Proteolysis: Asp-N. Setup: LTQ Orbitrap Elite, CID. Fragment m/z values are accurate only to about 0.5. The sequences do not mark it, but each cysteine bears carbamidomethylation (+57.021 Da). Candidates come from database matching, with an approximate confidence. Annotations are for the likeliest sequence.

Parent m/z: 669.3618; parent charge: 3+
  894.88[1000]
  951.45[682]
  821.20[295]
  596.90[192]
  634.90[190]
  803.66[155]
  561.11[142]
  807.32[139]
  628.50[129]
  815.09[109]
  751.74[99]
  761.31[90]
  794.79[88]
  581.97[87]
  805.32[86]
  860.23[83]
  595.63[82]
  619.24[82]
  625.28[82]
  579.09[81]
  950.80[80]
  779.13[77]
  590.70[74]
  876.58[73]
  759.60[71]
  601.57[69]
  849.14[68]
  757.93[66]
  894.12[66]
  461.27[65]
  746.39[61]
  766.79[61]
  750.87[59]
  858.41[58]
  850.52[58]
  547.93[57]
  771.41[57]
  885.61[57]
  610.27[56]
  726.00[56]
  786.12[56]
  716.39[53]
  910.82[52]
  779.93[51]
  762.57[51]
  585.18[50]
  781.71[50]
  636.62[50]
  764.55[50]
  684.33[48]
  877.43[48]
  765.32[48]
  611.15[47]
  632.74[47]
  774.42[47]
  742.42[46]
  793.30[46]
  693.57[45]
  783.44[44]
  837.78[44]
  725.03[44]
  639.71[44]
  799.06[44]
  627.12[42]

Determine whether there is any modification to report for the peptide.
The answer is no.

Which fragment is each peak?
y7+ 850.52, y14++ 803.66, y15++ +L 860.23, b11++ 579.09, b15++ 821.20, b16++ +F 894.88, b16+++ 596.90, b17++ +L 951.45

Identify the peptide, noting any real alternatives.
DATLSTLGRKLPNCIFLS
Estimated confidence: almost certain, 99%
Runners-up: none

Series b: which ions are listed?
b11, b15, b16 and b17.